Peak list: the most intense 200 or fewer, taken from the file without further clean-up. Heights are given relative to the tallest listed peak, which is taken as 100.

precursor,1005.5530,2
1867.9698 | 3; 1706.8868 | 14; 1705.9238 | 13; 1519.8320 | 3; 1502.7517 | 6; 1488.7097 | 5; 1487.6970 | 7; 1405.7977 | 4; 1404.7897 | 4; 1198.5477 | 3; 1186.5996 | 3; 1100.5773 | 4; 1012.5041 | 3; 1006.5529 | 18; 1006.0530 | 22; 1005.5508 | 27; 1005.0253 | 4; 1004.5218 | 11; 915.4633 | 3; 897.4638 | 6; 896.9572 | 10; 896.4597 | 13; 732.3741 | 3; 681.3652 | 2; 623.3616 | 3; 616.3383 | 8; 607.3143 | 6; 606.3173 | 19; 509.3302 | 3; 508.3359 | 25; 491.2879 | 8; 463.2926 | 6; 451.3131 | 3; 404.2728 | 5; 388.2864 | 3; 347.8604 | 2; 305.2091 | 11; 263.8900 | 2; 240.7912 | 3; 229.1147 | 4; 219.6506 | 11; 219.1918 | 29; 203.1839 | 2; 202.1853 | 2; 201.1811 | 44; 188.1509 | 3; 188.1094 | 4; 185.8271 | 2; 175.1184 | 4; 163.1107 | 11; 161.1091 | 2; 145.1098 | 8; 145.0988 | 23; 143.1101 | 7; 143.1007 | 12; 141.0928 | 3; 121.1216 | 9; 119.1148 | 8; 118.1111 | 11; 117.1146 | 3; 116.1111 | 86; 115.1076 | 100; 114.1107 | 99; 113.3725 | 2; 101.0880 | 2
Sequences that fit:
#1 (+304.21)-WDGK(+304.21)YEDGK(+304.21) [firm]
PTMs: an iTRAQ 8-plex tag on the N-terminus, an iTRAQ 8-plex tag on K4 and an iTRAQ 8-plex tag on K9
Molecular formula: C70[13C]21H140N21[15N]3O26
Precursor error: -3.6 ppm
Intensity explained: 61%
Bonds covered: 6 of 8
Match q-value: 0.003
Order not shown by the fragments: G3-K4, Y5-E6
Fragment assignments: 115.11 (reporter ion), 114.11 (reporter ion), 116.11 (reporter ion), 1005.55 (precursor++), 508.34 (y2), 1006.05 (precursor++ isotope), 606.32 (b2), 1006.55 (precursor++ 2nd isotope), 118.11 (reporter ion), 305.21 (whole tag), 121.12 (reporter ion), 119.11 (reporter ion), 491.29 (b1), 463.29 (a1), 1502.75 (b7), 1404.79 (y7), 1405.80 (y7 isotope), 451.31 (y1), 117.11 (reporter ion), 915.46 (y5), 623.36 (y3), 1519.83 (y8)

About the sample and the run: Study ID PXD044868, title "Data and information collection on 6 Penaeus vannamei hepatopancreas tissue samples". In terms of species, the sample is from Penaeus vannamei. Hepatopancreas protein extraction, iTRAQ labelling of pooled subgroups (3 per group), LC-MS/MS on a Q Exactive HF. Sample conditions: material: hepatopancreas; treatment: white spot syndrome virus infection; time: 12 h post infection. The enzyme used for digestion was trypsin. Instrument | Q Exactive HF.